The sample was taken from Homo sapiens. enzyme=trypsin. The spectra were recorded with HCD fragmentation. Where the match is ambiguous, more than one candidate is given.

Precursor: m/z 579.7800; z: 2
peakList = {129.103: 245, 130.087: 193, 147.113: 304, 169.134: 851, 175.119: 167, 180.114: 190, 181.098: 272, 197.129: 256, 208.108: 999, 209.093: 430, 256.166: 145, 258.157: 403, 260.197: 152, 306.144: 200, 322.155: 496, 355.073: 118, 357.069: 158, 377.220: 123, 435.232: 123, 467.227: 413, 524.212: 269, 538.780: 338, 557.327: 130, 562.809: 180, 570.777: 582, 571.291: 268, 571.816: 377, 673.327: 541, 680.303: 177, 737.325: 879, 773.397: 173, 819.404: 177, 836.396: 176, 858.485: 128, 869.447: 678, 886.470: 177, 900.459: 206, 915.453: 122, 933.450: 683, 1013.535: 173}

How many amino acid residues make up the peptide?
Number of residues: 11.

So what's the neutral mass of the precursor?
Subtract 1.00728 from the m/z and multiply the result by 2: 1157.545 Da.

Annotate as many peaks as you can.
175.119 y1, 322.155 y2, 524.212 y4, 680.303 y6, 737.325 y7, 836.396 y8, 933.450 y9, 467.227 y9++, 258.157 y2-CH4SO, 673.327 y7-CH4SO, 869.447 y9-CH4SO, 208.108 b2-H2O, 209.093 b2-NH3, 306.144 b3-NH3, 819.404 b9-H2O, 570.777 precursor-H2O++, 169.134 internal PV-CO, 197.129 internal PV

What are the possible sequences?
QPPVGGVSDM(ox)R
How sure: good
Close rivals: none in contention